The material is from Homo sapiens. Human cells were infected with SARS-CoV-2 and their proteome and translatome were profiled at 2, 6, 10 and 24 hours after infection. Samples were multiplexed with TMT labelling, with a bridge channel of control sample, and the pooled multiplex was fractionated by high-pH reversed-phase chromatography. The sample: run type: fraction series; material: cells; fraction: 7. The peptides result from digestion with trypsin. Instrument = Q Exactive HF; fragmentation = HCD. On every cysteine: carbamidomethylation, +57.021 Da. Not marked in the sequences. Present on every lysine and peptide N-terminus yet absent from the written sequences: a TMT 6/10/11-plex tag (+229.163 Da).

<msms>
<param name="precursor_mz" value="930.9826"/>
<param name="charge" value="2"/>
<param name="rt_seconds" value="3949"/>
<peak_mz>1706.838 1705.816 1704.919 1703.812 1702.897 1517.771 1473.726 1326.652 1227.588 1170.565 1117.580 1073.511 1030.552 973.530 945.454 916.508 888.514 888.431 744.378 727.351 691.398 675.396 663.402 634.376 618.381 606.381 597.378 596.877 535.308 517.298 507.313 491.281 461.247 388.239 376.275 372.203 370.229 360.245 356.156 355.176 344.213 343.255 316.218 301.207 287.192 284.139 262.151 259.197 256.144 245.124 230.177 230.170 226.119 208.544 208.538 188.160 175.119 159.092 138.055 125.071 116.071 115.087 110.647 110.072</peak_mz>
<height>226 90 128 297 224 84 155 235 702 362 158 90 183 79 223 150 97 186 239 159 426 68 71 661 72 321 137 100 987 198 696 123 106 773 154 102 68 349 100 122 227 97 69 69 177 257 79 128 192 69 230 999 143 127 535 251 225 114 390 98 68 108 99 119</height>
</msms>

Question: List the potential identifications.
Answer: GTFVGPQGGSPWAQSR
P(correct): 0.99

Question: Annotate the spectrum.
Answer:
* 159.09 = Imm-W
* 175.12 = y1
* 226.12 = int. PQ
* 230.17 = whole tag
* 245.12 = y2-17
* 256.14 = int. PW-28
* 259.20 = a1
* 262.15 = y2
* 284.14 = int. PW
* 287.19 = b1
* 355.18 = int. PWA
* 360.25 = a2
* 370.23 = b2-18
* 372.20 = y3-18
* 388.24 = b2
* 461.25 = y4
* 507.31 = a3
* 517.30 = b3-18
* 535.31 = b3
* 606.38 = a4
* 634.38 = b4
* 663.40 = a5
* 691.40 = b5
* 727.35 = y6-17
* 744.38 = y6
* 888.43 = y8
* 888.51 = a7
* 916.51 = b7
* 945.45 = y9
* 973.53 = b8
* 1030.55 = b9
* 1073.51 = y10
* 1117.58 = b10
* 1170.57 = y11
* 1227.59 = y12
* 1326.65 = y13
* 1473.73 = y14